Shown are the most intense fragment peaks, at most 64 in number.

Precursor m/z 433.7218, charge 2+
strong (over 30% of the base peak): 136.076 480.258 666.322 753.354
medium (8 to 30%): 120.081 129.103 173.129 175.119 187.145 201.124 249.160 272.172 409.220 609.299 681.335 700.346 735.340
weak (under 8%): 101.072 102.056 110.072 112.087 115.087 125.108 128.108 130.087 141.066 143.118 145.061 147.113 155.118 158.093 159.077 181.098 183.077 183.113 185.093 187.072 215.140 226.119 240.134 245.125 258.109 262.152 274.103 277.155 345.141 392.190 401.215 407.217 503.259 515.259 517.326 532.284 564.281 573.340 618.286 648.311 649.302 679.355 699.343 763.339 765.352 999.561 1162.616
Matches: {"LSGEAFSR": "99%"}
Mods: none
Elemental formula: C37H59N11O13
Mass error: -0.4 ppm
Share of listed intensity explained: 61%
Bonds covered: 7 of 7
Neutral mass: 865.429 Da
Ions assigned:
ion	m/z
Imm-E	102.056
Imm-R-NH3	112.087
Imm-F	120.081
int(SG)	145.061
y1-NH3	158.093
int(GE-CO)	159.077
a2	173.129
y1	175.119
b2-H2O	183.113
int(GE)	187.072
b2	201.124
b3-H2O	240.134
y2-NH3	245.125
int(GEA)	258.109
y2	262.152
int(SGE)	274.103
int(SGEA)	345.141
y3-NH3	392.190
y3	409.220
y4	480.258
y5	609.299
y6-H2O	648.311
y6-NH3	649.302
y6	666.322
y7-H2O	735.340
y7	753.354

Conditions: The sample under study is from Trypanosoma brucei. Conditions of this sample: material: cells; time: bloodstream form. The protease here was trypsin. Mass spectrometer: Q Exactive. Fragments with a clear isotope pattern were recalculated as singly charged ions.